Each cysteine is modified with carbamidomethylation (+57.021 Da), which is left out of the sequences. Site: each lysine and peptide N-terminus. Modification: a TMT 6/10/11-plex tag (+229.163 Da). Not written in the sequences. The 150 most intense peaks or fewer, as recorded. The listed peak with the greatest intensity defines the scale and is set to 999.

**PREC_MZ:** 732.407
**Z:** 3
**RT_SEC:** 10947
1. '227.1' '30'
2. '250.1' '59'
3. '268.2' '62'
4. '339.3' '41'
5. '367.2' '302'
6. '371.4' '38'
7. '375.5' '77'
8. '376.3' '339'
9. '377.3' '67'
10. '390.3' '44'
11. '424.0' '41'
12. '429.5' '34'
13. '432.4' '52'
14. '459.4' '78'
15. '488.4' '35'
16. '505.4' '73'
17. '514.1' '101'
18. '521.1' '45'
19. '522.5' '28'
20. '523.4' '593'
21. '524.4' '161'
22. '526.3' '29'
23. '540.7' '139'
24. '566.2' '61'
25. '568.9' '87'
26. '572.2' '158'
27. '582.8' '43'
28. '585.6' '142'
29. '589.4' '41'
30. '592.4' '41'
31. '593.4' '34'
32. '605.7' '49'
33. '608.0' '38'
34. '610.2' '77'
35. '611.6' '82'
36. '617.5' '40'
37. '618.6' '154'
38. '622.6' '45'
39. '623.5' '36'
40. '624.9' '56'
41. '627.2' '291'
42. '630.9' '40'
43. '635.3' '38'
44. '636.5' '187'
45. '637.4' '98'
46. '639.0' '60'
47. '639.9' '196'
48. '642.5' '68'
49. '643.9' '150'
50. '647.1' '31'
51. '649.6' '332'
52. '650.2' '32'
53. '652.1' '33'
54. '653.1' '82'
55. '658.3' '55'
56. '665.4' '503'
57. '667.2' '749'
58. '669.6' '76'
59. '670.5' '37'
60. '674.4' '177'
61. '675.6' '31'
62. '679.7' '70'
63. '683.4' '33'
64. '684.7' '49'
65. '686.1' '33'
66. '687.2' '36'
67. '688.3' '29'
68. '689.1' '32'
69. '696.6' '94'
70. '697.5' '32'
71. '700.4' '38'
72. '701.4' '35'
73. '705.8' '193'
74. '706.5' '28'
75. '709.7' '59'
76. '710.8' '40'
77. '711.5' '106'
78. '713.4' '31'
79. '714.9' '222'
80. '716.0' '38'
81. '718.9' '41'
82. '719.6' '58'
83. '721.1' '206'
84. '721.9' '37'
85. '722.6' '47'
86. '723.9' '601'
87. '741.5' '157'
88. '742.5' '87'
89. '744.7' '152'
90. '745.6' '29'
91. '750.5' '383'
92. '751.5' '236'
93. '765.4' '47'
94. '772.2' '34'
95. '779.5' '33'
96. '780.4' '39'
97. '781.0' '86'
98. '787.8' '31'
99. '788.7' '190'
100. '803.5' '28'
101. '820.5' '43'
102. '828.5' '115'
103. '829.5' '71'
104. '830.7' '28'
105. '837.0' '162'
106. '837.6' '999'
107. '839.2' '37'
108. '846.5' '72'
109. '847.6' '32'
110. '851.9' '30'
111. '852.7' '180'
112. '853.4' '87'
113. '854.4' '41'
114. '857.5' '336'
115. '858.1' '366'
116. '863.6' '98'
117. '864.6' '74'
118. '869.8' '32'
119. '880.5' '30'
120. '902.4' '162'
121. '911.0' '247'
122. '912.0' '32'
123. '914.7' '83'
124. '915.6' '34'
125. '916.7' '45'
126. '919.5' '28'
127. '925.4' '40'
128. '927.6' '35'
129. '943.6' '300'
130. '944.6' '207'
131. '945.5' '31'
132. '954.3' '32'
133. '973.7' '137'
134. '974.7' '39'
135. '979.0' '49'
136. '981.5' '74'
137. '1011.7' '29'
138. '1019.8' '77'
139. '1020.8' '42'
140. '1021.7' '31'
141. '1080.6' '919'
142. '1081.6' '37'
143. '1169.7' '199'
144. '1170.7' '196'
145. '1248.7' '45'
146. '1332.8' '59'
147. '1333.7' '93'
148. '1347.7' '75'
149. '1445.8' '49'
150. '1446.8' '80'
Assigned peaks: y1 at 376.3 | y1 isotope at 377.3 | y6++ at 514.1 | y2 at 523.4 | y2 isotope at 524.4 | b9++ at 585.6 | y8++ at 627.2 | y3 at 636.5 | y3 isotope at 637.4 | b4 at 642.5 | b10++ at 667.2 | b11++ at 723.9 | b5 at 741.5 | b5 isotope at 742.5 | y4 at 750.5 | y4 isotope at 751.5 | b6 at 828.5 | b6 isotope at 829.5 | b13++ at 837.0 | y5-NH3 at 846.5 | y5-NH3 isotope at 847.6 | y5 at 863.6 | b7 at 943.6 | b7 isotope at 944.6 | b9 at 1169.7 | b10 at 1332.8 | b11 at 1445.8
Candidate sequences:
* ALDLVSDPEYINLM[+15.9949]K - 0.99
Modified residues: oxidation on M14 | Elemental formula: C93[13C]8H165N19[15N]2O30S | From protein: Ubiquitin carboxyl-terminal hydrolase MINDY-3 (MINDY3, Q9H8M7) | Organism: Homo sapiens | Order taken from the database: A1-L4, P8-E9

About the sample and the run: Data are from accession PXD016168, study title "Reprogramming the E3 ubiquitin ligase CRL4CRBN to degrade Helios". Sample: Homo sapiens. Recorded for this sample: run type: fraction series; strain: Jurkat; material: cells; health: T-cell acute lymphoblastic leukemia cell line; time: 4 hours; tmt channels: vehicle (DMSO) x3, ALV1 1 µM, ALV2 1 µM; fraction: 15. The digesting enzyme was trypsin. Instrument = Orbitrap Fusion Lumos; fragmentation = CID. Fragment tolerance: 0.5 m/z.